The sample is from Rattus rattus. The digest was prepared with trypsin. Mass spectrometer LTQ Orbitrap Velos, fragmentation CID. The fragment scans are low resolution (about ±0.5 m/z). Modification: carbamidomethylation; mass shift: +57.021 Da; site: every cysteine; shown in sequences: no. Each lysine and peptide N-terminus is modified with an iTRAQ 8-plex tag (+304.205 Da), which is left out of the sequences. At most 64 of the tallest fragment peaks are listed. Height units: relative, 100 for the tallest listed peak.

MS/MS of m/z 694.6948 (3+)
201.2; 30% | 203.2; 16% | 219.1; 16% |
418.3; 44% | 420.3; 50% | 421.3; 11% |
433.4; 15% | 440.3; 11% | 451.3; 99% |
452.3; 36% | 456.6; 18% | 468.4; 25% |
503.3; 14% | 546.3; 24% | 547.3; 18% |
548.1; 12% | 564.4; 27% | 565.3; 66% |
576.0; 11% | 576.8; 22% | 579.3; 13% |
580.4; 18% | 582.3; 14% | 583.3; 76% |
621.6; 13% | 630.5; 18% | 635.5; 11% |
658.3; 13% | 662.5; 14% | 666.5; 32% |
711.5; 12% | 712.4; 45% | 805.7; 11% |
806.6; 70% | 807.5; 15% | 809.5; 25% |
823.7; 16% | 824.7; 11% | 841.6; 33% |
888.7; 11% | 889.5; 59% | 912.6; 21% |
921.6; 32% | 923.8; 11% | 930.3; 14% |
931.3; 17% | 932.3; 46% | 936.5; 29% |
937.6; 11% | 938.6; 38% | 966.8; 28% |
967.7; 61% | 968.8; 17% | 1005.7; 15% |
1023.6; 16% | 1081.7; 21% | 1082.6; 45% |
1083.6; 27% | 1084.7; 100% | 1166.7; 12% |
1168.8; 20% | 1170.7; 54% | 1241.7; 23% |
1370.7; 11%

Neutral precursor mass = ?
Computed: 2081.063 Da. Method: (m/z − 1.00728) × 3.

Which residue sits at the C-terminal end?
K, lysine.

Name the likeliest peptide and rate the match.
IQFNESFAEM(+15.99)NK [0.99]

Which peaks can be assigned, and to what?
b1 (418.3), y1-H2O (433.4), y1 (451.3), y1 iso1 (452.3), b6-H2O++ (503.3), b2 (546.3), y2 (565.3), b7-H2O++ (576.8), b8++ (621.6), y3 (712.4), y4 (841.6), y5 (912.6), b5 (936.5), b5 iso1 (937.6), b6 (1023.6), b7 (1170.7), b8 (1241.7), b9 (1370.7)

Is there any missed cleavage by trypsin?
No, none.

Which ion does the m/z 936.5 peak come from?
The ion observed at m/z 936.5 is b5. It represents the first 5 residues (IQFNE), charge 1+.